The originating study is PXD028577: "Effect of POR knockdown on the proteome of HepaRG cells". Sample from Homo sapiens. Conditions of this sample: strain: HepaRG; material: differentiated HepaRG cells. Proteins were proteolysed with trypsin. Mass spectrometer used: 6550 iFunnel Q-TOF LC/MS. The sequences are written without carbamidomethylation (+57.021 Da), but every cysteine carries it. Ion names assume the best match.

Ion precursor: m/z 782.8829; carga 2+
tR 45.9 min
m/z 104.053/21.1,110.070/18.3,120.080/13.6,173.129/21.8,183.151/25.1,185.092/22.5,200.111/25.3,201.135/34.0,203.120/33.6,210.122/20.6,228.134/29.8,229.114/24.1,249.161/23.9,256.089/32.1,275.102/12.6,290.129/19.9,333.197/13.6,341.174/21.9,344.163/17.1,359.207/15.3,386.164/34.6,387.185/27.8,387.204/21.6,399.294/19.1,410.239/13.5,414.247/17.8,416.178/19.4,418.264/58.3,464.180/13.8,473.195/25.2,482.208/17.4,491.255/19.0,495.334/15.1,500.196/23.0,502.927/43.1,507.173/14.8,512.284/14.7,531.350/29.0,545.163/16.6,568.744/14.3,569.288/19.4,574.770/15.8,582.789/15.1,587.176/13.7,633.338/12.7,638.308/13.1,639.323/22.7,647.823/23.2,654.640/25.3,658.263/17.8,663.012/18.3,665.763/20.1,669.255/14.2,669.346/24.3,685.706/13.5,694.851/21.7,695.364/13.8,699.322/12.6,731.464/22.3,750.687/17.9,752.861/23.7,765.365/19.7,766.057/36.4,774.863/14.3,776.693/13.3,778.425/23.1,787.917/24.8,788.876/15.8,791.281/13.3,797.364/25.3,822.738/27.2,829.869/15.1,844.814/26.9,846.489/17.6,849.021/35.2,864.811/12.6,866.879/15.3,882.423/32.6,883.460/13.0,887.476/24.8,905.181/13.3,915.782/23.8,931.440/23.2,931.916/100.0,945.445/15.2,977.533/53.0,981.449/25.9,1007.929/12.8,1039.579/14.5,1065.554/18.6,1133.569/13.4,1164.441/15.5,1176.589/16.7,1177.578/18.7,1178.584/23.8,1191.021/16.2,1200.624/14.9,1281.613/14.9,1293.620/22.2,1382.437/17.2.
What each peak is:
418.264 y4
531.350 y5 +L
731.464 y7 +SI
846.489 y8 +D
977.533 y9 +M
1293.620 y12 +NSD
386.164 b3 +(+43.01)-DLN
473.195 b4 +S
638.308 y12-18^2+
694.851 y13-18^2+
104.053 immonium M
Assignment: (+43.01)-DLNSDMDSILASLK - very low